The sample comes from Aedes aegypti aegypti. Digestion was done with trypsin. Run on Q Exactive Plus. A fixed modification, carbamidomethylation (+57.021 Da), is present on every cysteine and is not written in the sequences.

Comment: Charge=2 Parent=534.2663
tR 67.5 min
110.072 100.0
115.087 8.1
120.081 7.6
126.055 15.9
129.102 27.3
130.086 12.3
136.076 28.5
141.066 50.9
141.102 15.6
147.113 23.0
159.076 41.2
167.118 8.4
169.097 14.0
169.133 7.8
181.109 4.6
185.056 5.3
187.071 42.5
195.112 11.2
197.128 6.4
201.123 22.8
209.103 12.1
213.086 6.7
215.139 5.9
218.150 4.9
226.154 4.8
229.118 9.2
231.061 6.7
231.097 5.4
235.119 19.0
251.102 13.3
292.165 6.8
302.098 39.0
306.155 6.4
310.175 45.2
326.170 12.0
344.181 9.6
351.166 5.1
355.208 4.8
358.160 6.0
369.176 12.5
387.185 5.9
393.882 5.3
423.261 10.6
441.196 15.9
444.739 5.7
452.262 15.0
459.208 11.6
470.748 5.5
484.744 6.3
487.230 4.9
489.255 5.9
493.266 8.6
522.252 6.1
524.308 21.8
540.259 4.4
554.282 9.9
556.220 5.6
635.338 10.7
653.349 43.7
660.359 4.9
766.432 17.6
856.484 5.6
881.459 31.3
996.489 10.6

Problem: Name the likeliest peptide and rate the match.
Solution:
1. ADDIETIYK (0.99)

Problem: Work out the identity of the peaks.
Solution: y2+ = 310.175, y5+ = 653.349, b2+ = 187.071, a2+ = 159.076, b3+ = 302.098, y7+ = 881.459, Y immonium = 136.076, y1-H2O+ = 129.102, y1+ = 147.113, y4+ = 524.308, y6+ = 766.432, y1-NH3+ = 130.086, internal-IET-H2O = 326.170, internal-DIET = 459.208, y5-H2O+ = 635.338, y3+ = 423.261, y8+ = 996.489, internal-IET = 344.181, y2-H2O+ = 292.165, internal-DIE = 358.160

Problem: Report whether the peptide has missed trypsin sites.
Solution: Zero.

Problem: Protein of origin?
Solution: Large ribosomal subunit protein uL18 (RpL5, Q1HQU2), residues 233 to 241.

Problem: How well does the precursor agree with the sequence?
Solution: Calculated m/z 534.2664 implies an error of -0.2 ppm.

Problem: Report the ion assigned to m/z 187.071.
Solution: It is b2+ at m/z 187.071: the first 2 residues (AD), charge 1+.